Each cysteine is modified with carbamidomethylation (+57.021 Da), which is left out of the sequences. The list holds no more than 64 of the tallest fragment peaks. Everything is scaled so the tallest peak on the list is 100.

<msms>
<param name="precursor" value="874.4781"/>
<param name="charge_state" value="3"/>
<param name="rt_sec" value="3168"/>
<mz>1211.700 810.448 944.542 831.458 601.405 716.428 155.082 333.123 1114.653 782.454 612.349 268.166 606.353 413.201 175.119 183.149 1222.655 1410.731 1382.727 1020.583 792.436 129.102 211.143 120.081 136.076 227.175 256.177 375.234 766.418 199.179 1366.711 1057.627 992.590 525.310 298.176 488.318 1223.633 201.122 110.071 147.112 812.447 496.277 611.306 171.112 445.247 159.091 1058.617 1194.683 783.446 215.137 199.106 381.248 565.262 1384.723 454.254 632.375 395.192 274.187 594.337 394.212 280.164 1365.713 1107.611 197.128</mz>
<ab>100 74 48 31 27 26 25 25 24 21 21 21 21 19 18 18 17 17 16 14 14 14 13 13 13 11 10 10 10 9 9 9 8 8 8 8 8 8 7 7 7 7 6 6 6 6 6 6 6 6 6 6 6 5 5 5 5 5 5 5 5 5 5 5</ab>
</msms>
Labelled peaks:
mz,ion
175.119,y1+
274.187,y2+
375.234,y3+
488.318,y4+
601.405,y5+
716.428,y6+
831.458,y7+
944.542,y8+
1057.627,y9+
1114.653,y10+
1211.700,y11+
606.353,y11++
256.177,b2+
525.310,b5+
612.349,b6+
810.448,b8+
454.254,b9++
1020.583,b10+
1107.611,b11+
1222.655,b12+
1410.731,b14+
1194.683,y11-NH3+
120.081,b2-NH3++
594.337,b6-H2O+
792.436,b8-H2O+
445.247,b9-H2O++
782.454,a8+
992.590,a10+
1382.727,a14+
155.082,internal-PG
171.112,internal-GI
183.149,internal-PL-CO
197.128,internal-VP
199.106,internal-PT
199.179,internal-II-CO
201.122,internal-LS
211.143,internal-PL
215.137,internal-LT
227.175,internal-II
268.166,internal-VPA
280.164,internal-PLS-H2O
298.176,internal-PLS
381.248,internal-PGII
413.201,internal-PLSD
496.277,internal-PTPLS
611.306,internal-PTPLSD
Suggested sequence: RVPATSPTPLSDSTPGIIDDILTVR
ID confidence: 99%
Mods: none
Molecular formula: C114H193N31O39
Calculated monoisotopic mass: 2620.4072 Da
Error: +2.0 ppm
Share of listed intensity explained: 84%
Precursor neutral mass: 2620.412 Da

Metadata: The sample: run type: standard. Method used for fragmentation: HCD. These are synthetic peptides, not a digest.